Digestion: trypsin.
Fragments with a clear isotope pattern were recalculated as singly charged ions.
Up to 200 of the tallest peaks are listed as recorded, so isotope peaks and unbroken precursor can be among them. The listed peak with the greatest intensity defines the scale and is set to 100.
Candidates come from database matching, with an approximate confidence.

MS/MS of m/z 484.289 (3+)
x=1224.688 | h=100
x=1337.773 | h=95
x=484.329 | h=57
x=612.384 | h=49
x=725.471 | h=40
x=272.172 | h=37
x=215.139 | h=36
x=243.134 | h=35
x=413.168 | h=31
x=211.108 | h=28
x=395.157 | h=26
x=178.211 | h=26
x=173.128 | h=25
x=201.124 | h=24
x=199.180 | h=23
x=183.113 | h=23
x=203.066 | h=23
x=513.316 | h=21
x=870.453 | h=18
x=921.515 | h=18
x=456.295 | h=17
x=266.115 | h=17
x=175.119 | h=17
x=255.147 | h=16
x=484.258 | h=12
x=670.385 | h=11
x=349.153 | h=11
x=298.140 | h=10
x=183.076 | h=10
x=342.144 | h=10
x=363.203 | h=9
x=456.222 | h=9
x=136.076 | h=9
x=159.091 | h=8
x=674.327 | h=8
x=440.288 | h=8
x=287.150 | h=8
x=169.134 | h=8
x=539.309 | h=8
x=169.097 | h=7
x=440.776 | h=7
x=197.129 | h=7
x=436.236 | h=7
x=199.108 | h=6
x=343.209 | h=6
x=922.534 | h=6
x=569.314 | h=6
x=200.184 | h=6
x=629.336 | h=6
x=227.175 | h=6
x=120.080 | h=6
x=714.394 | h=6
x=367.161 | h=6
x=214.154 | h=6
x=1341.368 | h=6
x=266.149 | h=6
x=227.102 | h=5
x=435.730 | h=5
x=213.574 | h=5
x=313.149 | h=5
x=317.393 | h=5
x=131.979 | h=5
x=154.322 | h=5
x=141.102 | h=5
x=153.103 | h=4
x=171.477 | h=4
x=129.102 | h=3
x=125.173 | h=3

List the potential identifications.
{"ILFRPVPDQLPR": "very strong, 99%"}

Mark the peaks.
y1: 175.119
y2: 272.172
y4: 513.316
y6^2: 363.203
y8: 921.515
y9^2: 539.309
y10: 1224.688
y11: 1337.773
b2: 227.175
y2-NH3: 255.147
a2: 199.180
imm F: 120.080
a2+i: 200.184

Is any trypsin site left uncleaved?
Count: 0.

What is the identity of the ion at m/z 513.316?
You are looking at y4 at m/z 513.316, which corresponds to the last 4 residues (QLPR), charge 1+.

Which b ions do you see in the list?
b2.